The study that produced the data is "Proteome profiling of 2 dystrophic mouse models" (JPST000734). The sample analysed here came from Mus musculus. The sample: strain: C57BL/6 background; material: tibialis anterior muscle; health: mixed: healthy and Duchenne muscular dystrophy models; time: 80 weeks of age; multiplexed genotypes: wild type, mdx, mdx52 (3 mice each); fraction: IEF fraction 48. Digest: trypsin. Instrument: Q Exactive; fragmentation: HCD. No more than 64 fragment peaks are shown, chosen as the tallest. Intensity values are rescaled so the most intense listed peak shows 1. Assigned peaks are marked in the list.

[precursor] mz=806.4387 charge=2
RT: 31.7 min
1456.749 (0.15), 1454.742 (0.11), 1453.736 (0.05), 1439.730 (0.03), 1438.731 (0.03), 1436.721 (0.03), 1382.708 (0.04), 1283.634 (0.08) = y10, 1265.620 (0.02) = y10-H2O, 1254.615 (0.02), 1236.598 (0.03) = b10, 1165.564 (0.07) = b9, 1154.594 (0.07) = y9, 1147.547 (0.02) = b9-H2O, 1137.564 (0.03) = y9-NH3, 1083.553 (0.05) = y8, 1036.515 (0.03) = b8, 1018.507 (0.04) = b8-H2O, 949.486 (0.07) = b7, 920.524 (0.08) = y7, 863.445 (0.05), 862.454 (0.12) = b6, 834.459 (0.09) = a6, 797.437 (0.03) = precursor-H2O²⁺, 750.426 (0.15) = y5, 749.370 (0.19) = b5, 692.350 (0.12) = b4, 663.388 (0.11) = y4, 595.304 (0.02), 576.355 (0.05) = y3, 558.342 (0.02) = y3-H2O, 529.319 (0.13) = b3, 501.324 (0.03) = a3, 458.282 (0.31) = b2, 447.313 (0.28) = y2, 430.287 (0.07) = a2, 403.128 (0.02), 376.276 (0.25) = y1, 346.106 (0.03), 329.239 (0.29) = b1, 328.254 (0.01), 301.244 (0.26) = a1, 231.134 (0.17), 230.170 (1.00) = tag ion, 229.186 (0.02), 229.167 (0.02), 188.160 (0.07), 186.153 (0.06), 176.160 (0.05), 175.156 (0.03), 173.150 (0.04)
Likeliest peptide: [TMT6plex]-VEAM[Dioxidation]GISSEAK[TMT6plex]
Estimated confidence: 0.90
Mods: a TMT 6/10/11-plex tag on the N-terminus, dioxidation on M4 and a TMT 6/10/11-plex tag on K11
Backbone bonds with an ion: 10 of 10
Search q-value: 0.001
Source protein: Titin (Ttn, A2ASS6)
Precursor neutral mass: 1610.863 Da
Order taken from the database: none